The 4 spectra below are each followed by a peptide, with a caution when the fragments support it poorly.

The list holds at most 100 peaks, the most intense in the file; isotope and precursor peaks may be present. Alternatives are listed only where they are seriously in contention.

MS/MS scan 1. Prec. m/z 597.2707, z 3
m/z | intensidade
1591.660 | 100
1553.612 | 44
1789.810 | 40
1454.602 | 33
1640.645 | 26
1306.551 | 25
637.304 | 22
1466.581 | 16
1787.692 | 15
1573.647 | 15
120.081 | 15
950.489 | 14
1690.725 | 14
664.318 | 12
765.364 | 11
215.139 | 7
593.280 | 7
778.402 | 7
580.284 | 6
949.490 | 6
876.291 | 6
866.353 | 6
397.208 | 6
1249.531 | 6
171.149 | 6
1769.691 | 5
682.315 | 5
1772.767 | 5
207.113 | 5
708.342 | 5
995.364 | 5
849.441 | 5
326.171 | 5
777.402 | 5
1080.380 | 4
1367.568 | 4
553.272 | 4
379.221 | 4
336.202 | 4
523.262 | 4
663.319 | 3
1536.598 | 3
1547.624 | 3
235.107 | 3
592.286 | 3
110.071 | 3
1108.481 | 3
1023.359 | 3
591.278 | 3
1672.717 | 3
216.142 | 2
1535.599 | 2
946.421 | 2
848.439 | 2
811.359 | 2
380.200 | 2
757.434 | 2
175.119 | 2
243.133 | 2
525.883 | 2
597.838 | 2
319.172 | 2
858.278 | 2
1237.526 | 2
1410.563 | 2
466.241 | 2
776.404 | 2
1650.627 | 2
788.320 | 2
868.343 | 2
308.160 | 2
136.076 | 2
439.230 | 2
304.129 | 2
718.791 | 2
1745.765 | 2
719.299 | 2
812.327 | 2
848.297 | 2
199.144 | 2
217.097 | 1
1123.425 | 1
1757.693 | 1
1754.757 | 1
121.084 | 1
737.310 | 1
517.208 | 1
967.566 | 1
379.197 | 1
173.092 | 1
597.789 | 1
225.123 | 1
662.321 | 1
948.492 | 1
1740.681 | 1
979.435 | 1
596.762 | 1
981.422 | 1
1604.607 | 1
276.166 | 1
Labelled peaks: 175.119 is y1+ +R | 276.166 is y2+ +T | 439.230 is y3+ +Y | 553.272 is y4+ +N | 682.315 is y5+ +E | 811.359 is y6+ +E | 1367.568 is y10+ | 1454.602 is y11+ +S | 1591.660 is y12+ +H | 1690.725 is y13+ +V | 199.144 is b2+ +VV | 336.202 is b3+ +H | 1108.481 is b9+ | 1237.526 is b10+ +E | 1573.647 is y12-H2O+ | 1672.717 is y13-H2O+ | 171.149 is a2+ | 110.071 is imm(H) | 136.076 is imm(Y)
ID: VVHSYEELEENYTR with a sodium ion in place of a proton (+21.982 Da); the site is not settled
Confidence: probable
Alternative assignments: none

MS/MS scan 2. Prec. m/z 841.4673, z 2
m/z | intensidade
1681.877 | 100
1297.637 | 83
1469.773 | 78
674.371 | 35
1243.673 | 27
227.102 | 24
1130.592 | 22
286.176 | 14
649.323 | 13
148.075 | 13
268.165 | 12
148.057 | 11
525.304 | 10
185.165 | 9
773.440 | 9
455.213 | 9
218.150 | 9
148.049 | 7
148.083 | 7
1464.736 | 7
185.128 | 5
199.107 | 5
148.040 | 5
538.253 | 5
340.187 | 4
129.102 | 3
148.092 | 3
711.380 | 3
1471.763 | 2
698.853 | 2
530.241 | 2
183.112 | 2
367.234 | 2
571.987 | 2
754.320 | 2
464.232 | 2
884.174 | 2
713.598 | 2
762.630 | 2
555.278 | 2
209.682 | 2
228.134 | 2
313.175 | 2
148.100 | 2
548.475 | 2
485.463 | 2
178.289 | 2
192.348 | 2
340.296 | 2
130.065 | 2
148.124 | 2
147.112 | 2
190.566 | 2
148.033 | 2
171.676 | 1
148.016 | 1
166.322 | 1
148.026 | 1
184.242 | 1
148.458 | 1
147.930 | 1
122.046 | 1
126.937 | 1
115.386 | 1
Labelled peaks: 147.112 is y1+ +K | 464.232 is y4+ +EST | 674.371 is y6+ +PL | 773.440 is y7+ +V | 1130.592 is y10+ +DT(+27.99)I | 1243.673 is y11+ +L | 1469.773 is y13+ +PE | 129.102 is y1-H2O+ | 185.165 is a2+ | 340.187 is PEL internal | 455.213 is PELD internal
ID: LVPELDT(+27.99)IVPLESTK
Confidence: probable
Alternative assignments: none
Order not fixed by the main ion series: L1-V2, P3-E4, D6-I8, P10-L11, E12-T14

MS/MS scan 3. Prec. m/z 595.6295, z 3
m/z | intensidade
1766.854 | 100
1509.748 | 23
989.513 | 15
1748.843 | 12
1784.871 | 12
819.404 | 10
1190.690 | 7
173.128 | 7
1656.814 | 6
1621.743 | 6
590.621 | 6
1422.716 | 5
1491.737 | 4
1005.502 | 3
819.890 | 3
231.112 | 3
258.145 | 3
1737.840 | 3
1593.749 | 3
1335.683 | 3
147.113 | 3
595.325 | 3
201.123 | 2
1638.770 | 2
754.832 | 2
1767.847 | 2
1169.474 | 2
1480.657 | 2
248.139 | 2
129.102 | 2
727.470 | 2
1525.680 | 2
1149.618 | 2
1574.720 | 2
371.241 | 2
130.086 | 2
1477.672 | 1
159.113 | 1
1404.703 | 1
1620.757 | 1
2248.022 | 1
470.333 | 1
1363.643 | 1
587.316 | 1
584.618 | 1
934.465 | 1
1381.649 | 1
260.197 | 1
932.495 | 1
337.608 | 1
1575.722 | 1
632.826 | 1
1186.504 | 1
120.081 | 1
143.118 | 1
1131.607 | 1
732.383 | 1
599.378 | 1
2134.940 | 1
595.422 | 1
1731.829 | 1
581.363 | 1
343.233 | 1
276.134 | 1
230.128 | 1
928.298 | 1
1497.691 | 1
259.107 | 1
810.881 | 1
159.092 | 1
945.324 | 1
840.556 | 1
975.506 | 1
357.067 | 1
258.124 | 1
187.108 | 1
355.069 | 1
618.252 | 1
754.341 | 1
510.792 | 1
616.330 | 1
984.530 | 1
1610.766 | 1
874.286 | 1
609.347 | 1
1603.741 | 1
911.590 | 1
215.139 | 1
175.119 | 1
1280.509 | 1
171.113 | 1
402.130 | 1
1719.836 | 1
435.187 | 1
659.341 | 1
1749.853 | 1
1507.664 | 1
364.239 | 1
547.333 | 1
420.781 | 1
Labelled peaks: 147.113 is y1+ +K | 260.197 is y2+ +I | 470.333 is y4+ +PI | 599.378 is y5+ +E | 727.470 is y6+ +K | 364.239 is y6++ | 840.556 is y7+ +L | 420.781 is y7++ | 911.590 is y8+ +A | 632.826 is y11++ +D(+37.95)EA | 1335.683 is y12+ +A | 1422.716 is y13+ +S | 1509.748 is y14+ +S | 1656.814 is y15+ +F | 276.134 is b2+ +QF | 874.286 is b8+ | 945.324 is b9+ +A | 1186.504 is b11+ +LK | 1525.680 is b14+ +EPI | 1638.770 is b15+ +I | 819.890 is b15++ | 129.102 is y1-H2O+ | 130.086 is y1-NH3+ | 581.363 is y5-H2O+ | 547.333 is y10-H2O++ | 659.341 is y12-H2O++ | 1404.703 is y13-H2O+ | 1491.737 is y14-H2O+ | 258.124 is b2-H2O+ | 259.107 is b2-NH3+ | 928.298 is b9-NH3+ | 1169.474 is b11-NH3+ | 1507.664 is b14-H2O+ | 754.341 is b14-H2O++ | 754.832 is b14-NH3++ | 1620.757 is b15-H2O+ | 1621.743 is b15-NH3+ | 810.881 is b15-H2O++ | 248.139 is a2+ | 1497.691 is a14+ | 1610.766 is a15+ | 1784.871 is p+ | 120.081 is imm(F)
ID: QFSSADEAALKEPIIK + a calcium ion in place of two protons (+37.947 Da) (site open)
Confidence: probable
Alternative assignments: none

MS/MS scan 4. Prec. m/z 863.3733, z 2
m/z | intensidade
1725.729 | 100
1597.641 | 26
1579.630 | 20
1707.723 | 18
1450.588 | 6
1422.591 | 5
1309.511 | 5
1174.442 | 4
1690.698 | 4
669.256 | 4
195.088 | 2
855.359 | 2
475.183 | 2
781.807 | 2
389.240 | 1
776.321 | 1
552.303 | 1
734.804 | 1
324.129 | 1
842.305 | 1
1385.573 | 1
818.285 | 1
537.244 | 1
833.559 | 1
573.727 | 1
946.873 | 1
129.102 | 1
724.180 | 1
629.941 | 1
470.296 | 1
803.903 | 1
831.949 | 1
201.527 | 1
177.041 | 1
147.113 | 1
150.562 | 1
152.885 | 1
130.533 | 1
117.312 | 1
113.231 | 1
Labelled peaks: 147.113 is y1+ +K | 389.240 is y3+ +IE | 552.303 is y4+ +Y | 195.088 is b2+ +GH | 324.129 is b3+ +E | 537.244 is b5+ +NV | 1174.442 is b11+ | 669.256 is b12++ +Y | 1450.588 is b13+ +I | 1579.630 is b14+ +E | 129.102 is y1-H2O+ | 781.807 is b14-NH3++ | 1422.591 is a13+ | 1725.729 is p+
ID: GHENVEAAQAEYIEK, carrying a calcium ion in place of two protons (+37.947 Da) at an undetermined site
Confidence: uncertain
Alternative assignments: none

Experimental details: This one is from Homo sapiens. Digestion was done with trypsin. The measurements were made on Orbitrap Fusion Lumos. Fragments with a clear isotope pattern were recalculated as singly charged ions.